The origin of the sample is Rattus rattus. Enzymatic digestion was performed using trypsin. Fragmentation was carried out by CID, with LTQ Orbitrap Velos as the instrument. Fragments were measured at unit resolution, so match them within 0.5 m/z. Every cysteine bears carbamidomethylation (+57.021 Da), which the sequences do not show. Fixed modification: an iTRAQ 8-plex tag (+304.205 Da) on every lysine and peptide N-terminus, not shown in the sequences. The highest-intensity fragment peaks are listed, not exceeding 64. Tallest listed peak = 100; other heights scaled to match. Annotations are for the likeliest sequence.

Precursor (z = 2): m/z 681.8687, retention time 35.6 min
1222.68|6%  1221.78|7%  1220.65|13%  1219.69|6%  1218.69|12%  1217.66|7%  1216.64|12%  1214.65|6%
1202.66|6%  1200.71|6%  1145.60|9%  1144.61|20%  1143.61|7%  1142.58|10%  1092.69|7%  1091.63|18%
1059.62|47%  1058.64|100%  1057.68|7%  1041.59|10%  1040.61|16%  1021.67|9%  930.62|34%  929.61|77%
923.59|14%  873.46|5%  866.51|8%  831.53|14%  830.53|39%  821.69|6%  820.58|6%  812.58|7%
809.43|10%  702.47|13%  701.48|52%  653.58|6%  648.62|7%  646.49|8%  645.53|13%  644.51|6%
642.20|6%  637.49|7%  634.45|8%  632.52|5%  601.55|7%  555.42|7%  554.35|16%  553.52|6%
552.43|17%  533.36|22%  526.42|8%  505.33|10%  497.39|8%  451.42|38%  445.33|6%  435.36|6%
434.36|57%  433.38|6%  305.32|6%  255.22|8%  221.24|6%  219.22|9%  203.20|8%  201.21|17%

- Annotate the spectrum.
  497.39 is y5, 554.35 is y6 +G, 701.48 is y7 +F, 830.53 is y8 +E, 929.61 is y9 +V, 434.36 is b1 +E, 533.36 is b2 +V, 809.43 is b4 +EF, 866.51 is b5 +G, 923.59 is b6 +G, 1091.63 is b8 +PA, 255.22 is y2-NH3, 812.58 is y8-H2O, 644.51 is b3-H2O, 505.33 is a2, 634.45 is a3, 435.36 is b1 M+1, 555.42 is y6 M+1, 702.47 is y7 M+1, 831.53 is y8 M+1, 930.62 is y9 M+1, 1092.69 is b8 M+1

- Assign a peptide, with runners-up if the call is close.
  EVEFGGPAPR (firm)

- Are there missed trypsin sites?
  No missed sites.

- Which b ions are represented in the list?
  b1, b2, b4, b5, b6 and b8.

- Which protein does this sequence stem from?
  YLP motif-containing protein 1 (Ylpm1, P0CB49, Rattus norvegicus), residues 1088 to 1097; number of other genes with the same peptide: 1.